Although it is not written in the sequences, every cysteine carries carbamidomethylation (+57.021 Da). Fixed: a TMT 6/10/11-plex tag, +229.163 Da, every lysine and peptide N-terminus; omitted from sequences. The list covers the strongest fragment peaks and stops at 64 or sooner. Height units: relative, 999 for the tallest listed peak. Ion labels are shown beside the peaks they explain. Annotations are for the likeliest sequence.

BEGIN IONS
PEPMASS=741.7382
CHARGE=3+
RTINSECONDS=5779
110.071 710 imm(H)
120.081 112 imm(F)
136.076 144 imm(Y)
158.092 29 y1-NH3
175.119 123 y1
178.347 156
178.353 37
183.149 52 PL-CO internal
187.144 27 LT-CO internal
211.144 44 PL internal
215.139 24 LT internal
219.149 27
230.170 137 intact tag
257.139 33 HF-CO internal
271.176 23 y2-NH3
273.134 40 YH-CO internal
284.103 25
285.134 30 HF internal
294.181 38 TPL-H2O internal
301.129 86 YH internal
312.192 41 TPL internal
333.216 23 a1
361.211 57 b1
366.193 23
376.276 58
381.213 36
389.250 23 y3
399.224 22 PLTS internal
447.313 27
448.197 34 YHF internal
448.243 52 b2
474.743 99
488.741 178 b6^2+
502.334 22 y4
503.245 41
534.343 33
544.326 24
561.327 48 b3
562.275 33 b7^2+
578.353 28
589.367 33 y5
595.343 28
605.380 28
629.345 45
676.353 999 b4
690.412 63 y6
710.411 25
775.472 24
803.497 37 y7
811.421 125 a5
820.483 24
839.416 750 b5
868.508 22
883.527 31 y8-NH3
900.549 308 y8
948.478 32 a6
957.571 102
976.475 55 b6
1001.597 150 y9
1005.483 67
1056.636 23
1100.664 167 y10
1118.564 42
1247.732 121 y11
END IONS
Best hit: MSLDYHFVTPLTSLTIR (confidence 99%)
Calculated mass: 2222.1972 Da | Intensity explained: 83% | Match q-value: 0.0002 | Protein: Inter-alpha-trypsin inhibitor heavy chain H1 (Itih1, Q61702) | Organism: Mus musculus | Neutral mass: 2222.193 Da | Order not fixed by the main ion series: T15-I16

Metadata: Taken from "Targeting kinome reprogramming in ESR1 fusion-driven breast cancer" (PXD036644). Organisms in this study: Homo sapiens and Mus musculus. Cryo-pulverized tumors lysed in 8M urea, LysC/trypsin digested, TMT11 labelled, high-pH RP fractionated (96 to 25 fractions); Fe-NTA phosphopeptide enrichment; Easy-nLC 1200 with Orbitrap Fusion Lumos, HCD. Conditions of this sample: material: patient-derived xenograft tumor; clinical group: ER-positive breast cancer; fraction: 04. Peptides were generated by digestion with trypsin. These are HCD spectra.